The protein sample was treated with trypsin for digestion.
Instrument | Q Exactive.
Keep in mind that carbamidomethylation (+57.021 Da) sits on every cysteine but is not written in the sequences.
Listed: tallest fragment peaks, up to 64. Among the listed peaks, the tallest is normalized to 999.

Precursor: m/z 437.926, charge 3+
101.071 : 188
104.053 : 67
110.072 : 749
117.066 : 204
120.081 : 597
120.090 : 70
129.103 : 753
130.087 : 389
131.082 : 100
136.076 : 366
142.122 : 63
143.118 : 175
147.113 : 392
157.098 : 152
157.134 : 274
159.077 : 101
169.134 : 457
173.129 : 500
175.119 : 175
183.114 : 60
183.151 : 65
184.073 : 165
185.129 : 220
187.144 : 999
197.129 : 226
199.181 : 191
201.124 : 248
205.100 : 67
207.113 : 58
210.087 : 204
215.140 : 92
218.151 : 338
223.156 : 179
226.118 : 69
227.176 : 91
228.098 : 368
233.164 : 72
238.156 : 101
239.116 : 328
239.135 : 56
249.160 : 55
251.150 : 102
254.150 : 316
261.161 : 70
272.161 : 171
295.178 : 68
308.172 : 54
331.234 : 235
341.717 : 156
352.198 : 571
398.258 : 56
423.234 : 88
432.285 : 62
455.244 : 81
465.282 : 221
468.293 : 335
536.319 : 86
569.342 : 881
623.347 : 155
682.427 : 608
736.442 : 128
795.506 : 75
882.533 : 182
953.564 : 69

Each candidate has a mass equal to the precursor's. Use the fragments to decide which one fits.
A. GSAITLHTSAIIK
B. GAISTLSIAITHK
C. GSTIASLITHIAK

C. Ion matches (b and y): 3 for A, 5 for B and 11 for C.

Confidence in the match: confident
Ions assigned: 110.07 -> H immonium | 117.07 -> a2+ | 129.10 -> y1-H2O+ | 130.09 -> y1-NH3+ | 147.11 -> y1+ | 201.12 -> y2-NH3+ | 218.15 -> y2+ | 228.10 -> b3-H2O+ | 254.15 -> int(IAS-H2O) | 272.16 -> int(IAS) | 331.23 -> y3+ | 341.72 -> y6++ | 352.20 -> int(ITH) | 398.26 -> y7++ | 423.23 -> int(THIA) | 465.28 -> int(LITH) | 468.29 -> y4+ | 569.34 -> y5+ | 682.43 -> y6+ | 795.51 -> y7+ | 882.53 -> y8+ | 953.56 -> y9+